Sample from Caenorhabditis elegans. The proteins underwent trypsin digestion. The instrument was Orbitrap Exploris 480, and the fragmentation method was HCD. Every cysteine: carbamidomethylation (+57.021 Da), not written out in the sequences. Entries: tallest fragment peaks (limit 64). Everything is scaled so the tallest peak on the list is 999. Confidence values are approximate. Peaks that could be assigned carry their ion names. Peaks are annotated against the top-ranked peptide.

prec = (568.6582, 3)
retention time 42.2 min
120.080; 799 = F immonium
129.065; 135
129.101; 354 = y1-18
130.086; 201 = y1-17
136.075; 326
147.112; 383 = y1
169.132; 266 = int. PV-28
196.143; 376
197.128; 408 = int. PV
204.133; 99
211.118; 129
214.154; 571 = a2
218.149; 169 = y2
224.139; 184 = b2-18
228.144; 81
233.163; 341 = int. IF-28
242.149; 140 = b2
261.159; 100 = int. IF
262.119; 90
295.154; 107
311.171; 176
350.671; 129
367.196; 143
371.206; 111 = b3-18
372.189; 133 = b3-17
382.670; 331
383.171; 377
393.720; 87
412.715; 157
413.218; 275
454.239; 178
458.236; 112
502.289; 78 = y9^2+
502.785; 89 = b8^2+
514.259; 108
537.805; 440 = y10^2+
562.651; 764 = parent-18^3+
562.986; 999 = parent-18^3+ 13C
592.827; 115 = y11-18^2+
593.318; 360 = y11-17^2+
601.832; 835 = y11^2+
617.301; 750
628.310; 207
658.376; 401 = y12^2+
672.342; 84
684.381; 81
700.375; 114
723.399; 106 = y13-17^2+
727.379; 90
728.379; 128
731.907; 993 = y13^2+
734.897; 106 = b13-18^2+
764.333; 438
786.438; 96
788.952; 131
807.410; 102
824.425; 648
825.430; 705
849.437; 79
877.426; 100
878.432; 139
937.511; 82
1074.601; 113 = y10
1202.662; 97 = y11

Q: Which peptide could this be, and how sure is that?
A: QIFIQAFRPVQGTAK (99%)

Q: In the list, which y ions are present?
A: y1, y2, y9, y10, y11, y12 and y13.

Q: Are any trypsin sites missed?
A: No missed cleavages.

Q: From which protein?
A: Piwi domain-containing protein (csr-1, H2KZD5), residues 925 to 939.